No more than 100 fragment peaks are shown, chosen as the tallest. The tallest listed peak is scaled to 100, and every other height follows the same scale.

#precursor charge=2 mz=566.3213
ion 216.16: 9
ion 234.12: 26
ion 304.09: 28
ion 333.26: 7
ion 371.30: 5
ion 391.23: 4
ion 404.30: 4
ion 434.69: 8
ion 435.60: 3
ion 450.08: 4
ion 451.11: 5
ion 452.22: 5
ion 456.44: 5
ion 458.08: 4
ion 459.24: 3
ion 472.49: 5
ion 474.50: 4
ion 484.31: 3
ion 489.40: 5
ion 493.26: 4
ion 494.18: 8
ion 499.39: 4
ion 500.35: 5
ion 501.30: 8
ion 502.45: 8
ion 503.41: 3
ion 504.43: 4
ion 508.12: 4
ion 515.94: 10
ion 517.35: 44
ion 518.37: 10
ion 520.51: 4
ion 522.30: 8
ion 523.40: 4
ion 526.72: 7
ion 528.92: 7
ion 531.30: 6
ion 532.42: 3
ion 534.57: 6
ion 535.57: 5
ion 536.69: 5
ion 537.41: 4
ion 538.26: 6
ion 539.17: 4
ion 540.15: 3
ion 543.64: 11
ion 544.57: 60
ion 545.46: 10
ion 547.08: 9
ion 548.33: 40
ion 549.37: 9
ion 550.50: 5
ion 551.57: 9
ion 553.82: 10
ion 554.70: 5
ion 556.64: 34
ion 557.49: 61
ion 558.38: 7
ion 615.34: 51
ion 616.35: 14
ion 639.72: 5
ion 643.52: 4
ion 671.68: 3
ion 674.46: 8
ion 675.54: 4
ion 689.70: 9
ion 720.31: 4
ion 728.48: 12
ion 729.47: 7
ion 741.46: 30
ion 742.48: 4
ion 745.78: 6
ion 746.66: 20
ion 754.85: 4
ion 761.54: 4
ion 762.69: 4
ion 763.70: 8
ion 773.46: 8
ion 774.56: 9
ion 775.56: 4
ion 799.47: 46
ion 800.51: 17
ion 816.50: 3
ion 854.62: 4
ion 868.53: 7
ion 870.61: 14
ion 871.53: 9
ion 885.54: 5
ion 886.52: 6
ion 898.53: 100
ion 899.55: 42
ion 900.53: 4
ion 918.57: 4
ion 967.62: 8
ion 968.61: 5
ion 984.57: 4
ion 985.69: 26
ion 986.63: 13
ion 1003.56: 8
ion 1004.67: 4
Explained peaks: 216.16 is y2-H2O | 234.12 is y2 | 333.26 is y3 | 371.30 is b3 | 404.30 is y4 | 499.39 is y5-H2O | 515.94 is y9++ | 517.35 is y5 | 518.37 is y5 13C | 557.49 is prec-H2O++ | 615.34 is b5 | 616.35 is b5 13C | 728.48 is b6 | 729.47 is b6 13C | 799.47 is b7 | 800.51 is b7 13C | 898.53 is b8 | 899.55 is b8 13C | 967.62 is b9-H2O | 985.69 is b9 | 986.63 is b9 13C
Peptide: TLREDLAVSK
Confidence in the match: high
Mods: none
Theoretical neutral mass: 1130.6295 Da
Precursor error: -1.3 ppm
Matched intensity: 45%
Cleavages seen: 7 of 9
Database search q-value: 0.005

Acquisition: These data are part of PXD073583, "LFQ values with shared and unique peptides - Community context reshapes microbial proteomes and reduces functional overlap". Recorded for this sample: medium: YCFA medium. Proteolysis: trypsin. Peptide fragmentation: CID. Fragments were measured at unit resolution, so match them within 0.5 m/z.